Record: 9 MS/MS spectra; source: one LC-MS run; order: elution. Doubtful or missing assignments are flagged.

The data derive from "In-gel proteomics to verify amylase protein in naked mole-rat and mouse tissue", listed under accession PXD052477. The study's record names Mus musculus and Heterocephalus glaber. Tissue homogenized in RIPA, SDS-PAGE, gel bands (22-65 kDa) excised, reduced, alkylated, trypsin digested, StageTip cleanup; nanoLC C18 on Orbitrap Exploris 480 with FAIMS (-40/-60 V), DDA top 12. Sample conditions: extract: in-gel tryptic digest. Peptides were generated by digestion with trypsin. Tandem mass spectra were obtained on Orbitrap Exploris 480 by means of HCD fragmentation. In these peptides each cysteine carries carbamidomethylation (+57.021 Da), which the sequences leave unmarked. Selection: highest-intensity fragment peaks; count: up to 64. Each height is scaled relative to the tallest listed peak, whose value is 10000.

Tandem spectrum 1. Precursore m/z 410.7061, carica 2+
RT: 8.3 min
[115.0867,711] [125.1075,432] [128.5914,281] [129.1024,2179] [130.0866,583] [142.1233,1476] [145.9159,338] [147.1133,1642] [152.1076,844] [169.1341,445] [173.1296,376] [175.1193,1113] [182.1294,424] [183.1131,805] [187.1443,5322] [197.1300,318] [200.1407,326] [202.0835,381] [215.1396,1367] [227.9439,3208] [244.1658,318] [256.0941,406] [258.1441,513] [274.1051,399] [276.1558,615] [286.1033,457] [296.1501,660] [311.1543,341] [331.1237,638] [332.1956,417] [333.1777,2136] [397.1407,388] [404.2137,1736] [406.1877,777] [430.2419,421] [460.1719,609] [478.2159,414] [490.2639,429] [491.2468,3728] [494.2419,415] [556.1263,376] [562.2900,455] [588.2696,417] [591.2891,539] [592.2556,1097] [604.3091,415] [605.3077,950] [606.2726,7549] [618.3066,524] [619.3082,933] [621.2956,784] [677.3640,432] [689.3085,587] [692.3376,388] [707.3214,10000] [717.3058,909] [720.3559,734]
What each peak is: 147.11 [y1 +K], 276.16 [y2 +E], 333.18 [y3 +G], 404.21 [y4 +A], 491.25 [y5 +S], 606.27 [y6 +D], 707.32 [y7 +T], 215.14 [b2 +LT], 129.10 [y1-H2O], 130.09 [y1-NH3], 258.14 [y2-H2O], 689.31 [y7-H2O], 197.13 [b2-H2O], 187.14 [a2], 256.09 [internal-DSA-H2O], 274.11 [internal-DSA], 331.12 [internal-DSAG]
Call: LTDSAGEK (confidence 99%)
Bonds covered: 7 of 7
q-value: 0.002
Source protein: UBX domain-containing protein 6 (Ubxn6, Q99PL6)

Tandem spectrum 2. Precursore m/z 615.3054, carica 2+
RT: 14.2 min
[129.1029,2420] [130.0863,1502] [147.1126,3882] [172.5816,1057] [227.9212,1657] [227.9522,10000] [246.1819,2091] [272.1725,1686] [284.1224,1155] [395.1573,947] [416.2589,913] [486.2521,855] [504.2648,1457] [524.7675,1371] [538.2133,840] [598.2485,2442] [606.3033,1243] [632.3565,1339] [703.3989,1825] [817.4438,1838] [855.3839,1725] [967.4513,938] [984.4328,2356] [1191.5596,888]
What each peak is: 147.11 [y1 +K], 246.18 [y2 +V], 504.26 [y4 +EE], 632.36 [y5 +K], 703.40 [y6 +A], 817.44 [y7 +N], 284.12 [b3 +(pyro)-QAT], 598.25 [b6 +ENA], 855.38 [b8 +KE], 984.43 [b9 +E], 129.10 [y1-H2O], 130.09 [y1-NH3], 486.25 [y4-H2O], 395.16 [b4-H2O], 606.30 [p-H2O^2]
Call: (pyro)-QATENAKEEVK (confidence 99%)
Bonds covered: 8 of 10
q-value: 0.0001

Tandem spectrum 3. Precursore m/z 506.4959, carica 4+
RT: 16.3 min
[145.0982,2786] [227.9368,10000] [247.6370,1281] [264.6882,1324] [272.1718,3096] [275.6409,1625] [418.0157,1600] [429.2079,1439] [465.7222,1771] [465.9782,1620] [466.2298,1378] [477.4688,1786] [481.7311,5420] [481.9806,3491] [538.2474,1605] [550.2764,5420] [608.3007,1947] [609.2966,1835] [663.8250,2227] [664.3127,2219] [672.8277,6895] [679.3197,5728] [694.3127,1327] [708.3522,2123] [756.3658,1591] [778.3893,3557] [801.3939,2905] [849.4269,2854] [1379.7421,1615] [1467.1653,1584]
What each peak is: 550.28 [y4], 275.64 [y4^2], 679.32 [y5 +E], 778.39 [y6 +V], 849.43 [y7 +A], 481.73 [y17^4], 672.83 [b13^2], 663.83 [b13-H2O^2], 664.31 [b13-NH3^2], 481.98 [y17^4+i]
Call: VPQSTKAEM(ox)DAAVESCKR (confidence 60%)

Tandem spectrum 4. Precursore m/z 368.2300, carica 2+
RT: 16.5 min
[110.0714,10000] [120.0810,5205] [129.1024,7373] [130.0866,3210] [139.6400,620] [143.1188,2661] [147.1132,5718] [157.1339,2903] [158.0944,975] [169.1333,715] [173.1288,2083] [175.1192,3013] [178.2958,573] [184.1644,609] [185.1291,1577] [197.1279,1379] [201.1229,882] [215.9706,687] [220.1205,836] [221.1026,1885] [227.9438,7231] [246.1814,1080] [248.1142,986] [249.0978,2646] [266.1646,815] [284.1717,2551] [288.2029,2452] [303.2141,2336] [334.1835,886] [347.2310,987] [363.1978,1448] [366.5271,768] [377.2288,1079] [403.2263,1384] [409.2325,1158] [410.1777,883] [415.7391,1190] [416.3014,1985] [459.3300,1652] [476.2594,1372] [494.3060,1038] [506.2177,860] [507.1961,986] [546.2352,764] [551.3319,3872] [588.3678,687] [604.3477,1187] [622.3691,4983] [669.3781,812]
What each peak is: 147.11 [y1 +K], 284.17 [y2 +H], 494.31 [y4 +PL], 551.33 [y5 +G], 622.37 [y6 +A], 185.13 [b2 +LA], 129.10 [y1-H2O], 130.09 [y1-NH3], 266.16 [y2-H2O], 157.13 [a2], 110.07 [immonium H]
Call: LAGPLHK (confidence 95%)
Bonds covered: 5 of 6
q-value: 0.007

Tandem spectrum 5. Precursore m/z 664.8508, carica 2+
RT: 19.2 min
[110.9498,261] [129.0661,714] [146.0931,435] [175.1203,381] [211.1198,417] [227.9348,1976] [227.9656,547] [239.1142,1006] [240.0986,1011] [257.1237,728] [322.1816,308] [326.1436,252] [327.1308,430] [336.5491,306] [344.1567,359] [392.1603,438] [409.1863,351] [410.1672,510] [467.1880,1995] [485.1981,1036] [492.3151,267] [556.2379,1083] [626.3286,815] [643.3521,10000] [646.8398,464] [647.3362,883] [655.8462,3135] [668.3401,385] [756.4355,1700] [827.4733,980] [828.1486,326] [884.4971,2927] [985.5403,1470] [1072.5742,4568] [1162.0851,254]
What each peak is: 175.12 [y1 +R], 643.35 [y6], 322.18 [y6^2], 756.44 [y7 +I], 827.47 [y8 +A], 884.50 [y9 +G], 985.54 [y10 +T], 1072.57 [y11 +S], 257.12 [b2 +QQ], 344.16 [b3 +S], 626.33 [y6-NH3], 239.11 [b2-H2O], 240.10 [b2-NH3], 326.14 [b3-H2O], 327.13 [b3-NH3], 485.20 [b5-NH3], 556.24 [b6-NH3], 668.34 [b7-H2O], 655.85 [p-H2O^2], 129.07 [internal-GA]
Call: QQSTGAIPATQAR (confidence 99%)
Bonds covered: 7 of 12
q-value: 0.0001

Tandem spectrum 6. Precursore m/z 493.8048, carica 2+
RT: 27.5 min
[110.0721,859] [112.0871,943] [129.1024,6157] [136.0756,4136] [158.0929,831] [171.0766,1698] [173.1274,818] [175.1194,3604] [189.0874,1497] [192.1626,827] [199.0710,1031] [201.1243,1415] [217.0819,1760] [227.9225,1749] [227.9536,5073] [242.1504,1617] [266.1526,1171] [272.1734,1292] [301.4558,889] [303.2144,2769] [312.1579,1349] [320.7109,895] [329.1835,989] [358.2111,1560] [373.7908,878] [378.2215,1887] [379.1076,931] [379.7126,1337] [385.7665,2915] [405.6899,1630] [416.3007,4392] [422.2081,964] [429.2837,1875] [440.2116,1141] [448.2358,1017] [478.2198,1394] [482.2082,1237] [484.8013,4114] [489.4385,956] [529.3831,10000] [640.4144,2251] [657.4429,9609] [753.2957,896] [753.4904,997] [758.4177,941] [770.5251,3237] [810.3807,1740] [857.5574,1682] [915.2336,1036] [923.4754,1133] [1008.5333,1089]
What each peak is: 175.12 [y1 +R], 303.21 [y2 +K], 416.30 [y3 +I], 529.38 [y4 +L], 657.44 [y5 +Q], 770.53 [y6 +L], 385.77 [y6^2], 857.56 [y7 +S], 429.28 [y7^2], 217.08 [b2 +ES], 158.09 [y1-NH3], 640.41 [y5-NH3], 320.71 [y5-NH3^2], 199.07 [b2-H2O], 312.16 [b3-H2O], 440.21 [b4-H2O], 189.09 [a2], 484.80 [p-H2O^2], 173.13 [internal-SL-CO], 201.12 [internal-SL], 242.15 [internal-LQ], 329.18 [internal-SLQ], 112.09 [immonium R-NH3]
Call: ESLQLIKR (confidence 99%)
Bonds covered: 7 of 7
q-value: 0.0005

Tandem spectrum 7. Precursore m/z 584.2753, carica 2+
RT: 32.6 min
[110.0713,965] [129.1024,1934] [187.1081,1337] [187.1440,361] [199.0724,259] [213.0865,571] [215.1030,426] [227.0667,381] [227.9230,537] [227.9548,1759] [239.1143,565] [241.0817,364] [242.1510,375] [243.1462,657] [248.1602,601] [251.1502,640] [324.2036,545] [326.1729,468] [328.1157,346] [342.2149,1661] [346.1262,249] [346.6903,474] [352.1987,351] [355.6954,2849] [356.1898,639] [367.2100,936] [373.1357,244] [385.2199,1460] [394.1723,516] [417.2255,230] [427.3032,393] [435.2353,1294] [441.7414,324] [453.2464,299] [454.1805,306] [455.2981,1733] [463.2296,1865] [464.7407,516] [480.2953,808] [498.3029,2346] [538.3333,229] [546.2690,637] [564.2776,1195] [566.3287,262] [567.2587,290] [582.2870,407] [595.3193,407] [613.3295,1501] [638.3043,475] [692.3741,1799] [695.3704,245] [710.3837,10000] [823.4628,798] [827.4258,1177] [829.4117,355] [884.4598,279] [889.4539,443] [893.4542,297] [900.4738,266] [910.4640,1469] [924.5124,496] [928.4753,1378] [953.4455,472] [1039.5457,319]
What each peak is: 454.18 [y3 +CM(ox)K], 567.26 [y4 +L], 638.30 [y5 +A], 953.45 [y8 +DSL], 215.10 [b2 +DV], 129.10 [y1-H2O], 187.11 [a2]
Call: DVDSLALCM(ox)K (confidence 90%)
Bonds covered: 4 of 9
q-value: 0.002
Source protein: Fatty-acid amide hydrolase 1 (Faah, O08914)
Probable second peptide in the scan: GGKVLQEDTLPDLHTK (3+, m/z 584.32): 243.15 [b3], 248.16 [y2], 342.21 [b4], 385.22 [y3], 455.30 [b5], 498.30 [y4], 613.33 [y5], 710.38 [y6], 827.43 [b8], 924.51 [y8], 928.48 [b9], 1039.55 [y9]

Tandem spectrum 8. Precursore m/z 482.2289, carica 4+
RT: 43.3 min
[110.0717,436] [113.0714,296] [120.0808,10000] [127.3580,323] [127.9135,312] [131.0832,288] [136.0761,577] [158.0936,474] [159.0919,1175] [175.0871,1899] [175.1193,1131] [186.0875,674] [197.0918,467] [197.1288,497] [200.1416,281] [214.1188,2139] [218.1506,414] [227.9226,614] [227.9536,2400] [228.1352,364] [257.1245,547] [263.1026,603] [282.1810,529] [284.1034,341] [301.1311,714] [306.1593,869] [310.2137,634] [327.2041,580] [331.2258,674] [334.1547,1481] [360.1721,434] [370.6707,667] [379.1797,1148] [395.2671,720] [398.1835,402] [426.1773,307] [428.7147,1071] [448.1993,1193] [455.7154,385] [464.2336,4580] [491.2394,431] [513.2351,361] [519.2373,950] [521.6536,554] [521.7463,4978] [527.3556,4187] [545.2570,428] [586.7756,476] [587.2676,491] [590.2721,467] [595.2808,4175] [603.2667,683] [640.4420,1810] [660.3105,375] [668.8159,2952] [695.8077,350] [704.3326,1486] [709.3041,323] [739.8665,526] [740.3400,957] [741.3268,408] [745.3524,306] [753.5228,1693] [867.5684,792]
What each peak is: 175.12 [y1 +R], 379.18 [y5^2], 428.71 [y6^2 +V], 464.23 [y7^2 +A], 521.75 [y8^2 +D], 595.28 [y9^2 +F], 668.82 [y10^2 +F], 704.33 [y11^2 +A], 334.15 [b2 +FW], 448.20 [b3 +N], 519.24 [b4 +A], 590.27 [b5 +A], 158.09 [y1-NH3], 603.27 [y4-NH3], 370.67 [y5-NH3^2], 455.72 [y7-NH3^2], 513.24 [y8-NH3^2], 306.16 [a2], 491.24 [a4], 186.09 [internal-NA], 257.12 [internal-NAA], 263.10 [internal-FD], 301.13 [internal-WN], 110.07 [immonium H], 120.08 [immonium F], 159.09 [immonium W]
Call: FWNAAFFDAVHCERR (confidence 99%)
Bonds covered: 10 of 14
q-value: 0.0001

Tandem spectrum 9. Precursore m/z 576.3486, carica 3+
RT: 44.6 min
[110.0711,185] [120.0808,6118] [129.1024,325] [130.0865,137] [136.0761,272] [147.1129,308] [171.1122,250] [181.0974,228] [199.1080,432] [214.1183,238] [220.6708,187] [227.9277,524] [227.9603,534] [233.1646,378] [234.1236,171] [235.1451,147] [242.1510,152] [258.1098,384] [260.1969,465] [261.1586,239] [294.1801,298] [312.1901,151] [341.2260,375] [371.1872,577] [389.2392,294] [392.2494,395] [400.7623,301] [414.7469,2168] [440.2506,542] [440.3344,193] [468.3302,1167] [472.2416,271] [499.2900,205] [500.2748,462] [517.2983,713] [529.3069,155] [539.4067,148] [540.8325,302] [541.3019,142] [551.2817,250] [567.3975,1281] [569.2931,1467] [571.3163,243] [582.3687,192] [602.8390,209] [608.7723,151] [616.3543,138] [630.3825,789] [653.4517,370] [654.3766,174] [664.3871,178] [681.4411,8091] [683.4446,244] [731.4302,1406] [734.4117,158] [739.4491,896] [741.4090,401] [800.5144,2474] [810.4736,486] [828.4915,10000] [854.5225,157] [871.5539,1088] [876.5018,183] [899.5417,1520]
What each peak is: 147.11 [y1 +K], 260.20 [y2 +I], 389.24 [y3 +E], 517.30 [y4 +Q], 630.38 [y5 +I], 731.43 [y6 +T], 414.75 [y7^2 +P], 468.33 [b4], 567.40 [b5 +V], 681.44 [b6 +N], 341.23 [b6^2], 899.54 [b8 +FA], 129.10 [y1-H2O], 130.09 [y1-NH3], 499.29 [y4-H2O], 500.27 [y4-NH3], 810.47 [y7-H2O], 120.08 [b2-NH3^2], 440.33 [a4], 539.41 [a5], 871.55 [a8], 171.11 [internal-PT-CO], 181.10 [internal-PT-H2O], 199.11 [internal-PT], 214.12 [internal-VN], 242.15 [internal-IQ], 258.11 [internal-QE], 294.18 [internal-PTI-H2O], 312.19 [internal-PTI], 440.25 [internal-PTIQ], 472.24 [internal-TIQE], 569.29 [internal-PTIQE]
Call: VRVIVNFAPTIQEIK (confidence 99%)
Bonds covered: 10 of 14
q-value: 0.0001
Source protein: Neuronal growth regulator 1 (Negr1, Q80Z24)